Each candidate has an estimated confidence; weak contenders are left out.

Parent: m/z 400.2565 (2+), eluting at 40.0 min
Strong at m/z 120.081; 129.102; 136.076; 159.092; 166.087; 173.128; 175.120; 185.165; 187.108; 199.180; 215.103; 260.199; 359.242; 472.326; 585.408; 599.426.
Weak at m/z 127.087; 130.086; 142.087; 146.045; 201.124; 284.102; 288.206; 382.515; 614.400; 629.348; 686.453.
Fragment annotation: 175.120 [y1 +R] | 288.206 [y2 +I] | 359.242 [y3 +A] | 472.326 [y4 +L] | 585.408 [y5 +I] | 215.103 [b2 +DV] | 187.108 [a2]
Call: DVILAIR, confident
Precursor mass error: +2.6 ppm | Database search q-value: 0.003

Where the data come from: Recorded for this sample: organism: Turritopsis sp; material: cyst; treatment: mechanical injury. Proteolysis was carried out with trypsin. Acquisition details: instrument LTQ Orbitrap, fragmentation HCD.